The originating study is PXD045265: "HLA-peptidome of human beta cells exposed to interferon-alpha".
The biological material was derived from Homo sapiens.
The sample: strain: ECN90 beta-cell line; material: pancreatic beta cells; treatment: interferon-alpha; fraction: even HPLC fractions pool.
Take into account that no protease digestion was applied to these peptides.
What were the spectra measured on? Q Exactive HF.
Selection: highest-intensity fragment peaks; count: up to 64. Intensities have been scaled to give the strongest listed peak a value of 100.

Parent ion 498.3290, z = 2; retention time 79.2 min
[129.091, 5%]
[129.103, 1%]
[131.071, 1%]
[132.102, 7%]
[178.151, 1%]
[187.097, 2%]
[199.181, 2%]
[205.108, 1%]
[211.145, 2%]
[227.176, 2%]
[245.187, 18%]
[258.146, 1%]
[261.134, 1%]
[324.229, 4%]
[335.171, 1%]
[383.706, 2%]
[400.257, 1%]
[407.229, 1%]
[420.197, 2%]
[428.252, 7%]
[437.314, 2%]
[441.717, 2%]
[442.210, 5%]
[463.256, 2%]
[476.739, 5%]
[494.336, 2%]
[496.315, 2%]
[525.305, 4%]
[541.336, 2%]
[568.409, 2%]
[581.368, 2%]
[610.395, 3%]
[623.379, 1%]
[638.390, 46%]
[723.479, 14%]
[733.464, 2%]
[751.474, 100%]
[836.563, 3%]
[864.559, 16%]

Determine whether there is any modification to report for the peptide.
No reportable modification.

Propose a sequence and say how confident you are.
KEGIPLIIL
Reliability: firm, 99%

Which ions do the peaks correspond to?
b7 751.474, b6 638.390, y2 245.187, b8 864.559, a7 723.479, b4 428.252, y1 132.102, b5 525.305, int(IPL) 324.229, a8 836.563, a6 610.395, y5 568.409, int(IP) 211.145, y2-H2O 227.176, int(IPLI) 437.314, b7-H2O 733.464, a4 400.257, b2 258.146

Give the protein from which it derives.
Iron-responsive element-binding protein 2 (IREB2, P48200), residues 836 to 844.

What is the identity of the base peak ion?
m/z 751.474 is due to b7, that is, the first 7 residues (KEGIPLI), charge 1+.